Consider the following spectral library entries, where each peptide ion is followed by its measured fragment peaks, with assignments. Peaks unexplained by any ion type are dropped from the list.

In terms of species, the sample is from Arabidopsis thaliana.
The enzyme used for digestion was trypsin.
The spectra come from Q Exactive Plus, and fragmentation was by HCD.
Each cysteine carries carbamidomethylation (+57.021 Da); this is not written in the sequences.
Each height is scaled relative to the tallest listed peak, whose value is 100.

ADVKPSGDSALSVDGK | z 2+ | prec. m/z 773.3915
101.108	1	immonium K
129.102	100	y1-18
130.086	2	y1-17
147.113	3	y1
186.124	2	y2-18
187.071	3	b2
187.107	2	y2-17
204.134	12	y2
258.145	1	a3
286.140	1	b3
302.136	1	y3-17
319.161	7	y3
357.141	8	PSGD internal
418.229	3	y4
444.172	1	PSGDS internal
505.262	9	y5
515.209	3	PSGDSA internal
566.778	4	y12^2+
618.348	5	y6
630.822	4	y13^2+
689.380	2	y7
776.416	4	y8
911.403	1	b10-17
928.432	1	b10
948.465	2	y10
1035.495	4	y11
1114.537	3	y12-18
1132.548	26	y12
Estimated probability: 99%